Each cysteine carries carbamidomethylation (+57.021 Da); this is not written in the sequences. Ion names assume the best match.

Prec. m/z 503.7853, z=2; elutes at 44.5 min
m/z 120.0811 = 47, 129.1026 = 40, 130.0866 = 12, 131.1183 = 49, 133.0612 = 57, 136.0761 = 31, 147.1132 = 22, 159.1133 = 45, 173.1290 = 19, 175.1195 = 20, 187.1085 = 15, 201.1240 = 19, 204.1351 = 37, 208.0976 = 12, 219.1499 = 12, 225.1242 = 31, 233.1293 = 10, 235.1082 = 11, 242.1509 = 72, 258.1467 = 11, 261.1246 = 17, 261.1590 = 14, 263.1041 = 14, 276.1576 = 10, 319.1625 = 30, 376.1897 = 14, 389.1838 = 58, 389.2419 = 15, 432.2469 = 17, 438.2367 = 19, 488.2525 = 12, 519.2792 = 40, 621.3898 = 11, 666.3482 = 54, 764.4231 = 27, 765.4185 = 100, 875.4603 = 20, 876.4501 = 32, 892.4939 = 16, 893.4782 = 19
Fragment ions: 765.4185: y7, 242.1509: b2, 666.3482: y6, 120.0811: imm F, 129.1026: y1-H2O, 519.2792: y5, 204.1351: y2, 876.4501: y8-NH3, 225.1242: b2-NH3, 319.1625: y3, 147.1132: y1, 875.4603: y8-H2O, 438.2367: y8-H2O^2, 201.1240: int SL, 893.4782: y8, 173.1290: int SL-CO, 432.2469: y4, 187.1085: y2-NH3, 130.0866: y1-NH3, 235.1082: int FS
Sequence: LQVFSLDGK [0.99]
Modifications: none
Precursor error: +6.5 ppm
Intensity explained: 59%
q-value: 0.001
Measured neutral mass: 1005.556 Da
Residues whose order the peaks leave open: none

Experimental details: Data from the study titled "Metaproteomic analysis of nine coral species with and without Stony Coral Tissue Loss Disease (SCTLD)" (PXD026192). Recorded for this sample: organism: Colpophyllia natans; material: coral nubbin (tissue with skeleton). Proteolytic enzyme: trypsin. The spectra were recorded on Orbitrap Fusion Lumos.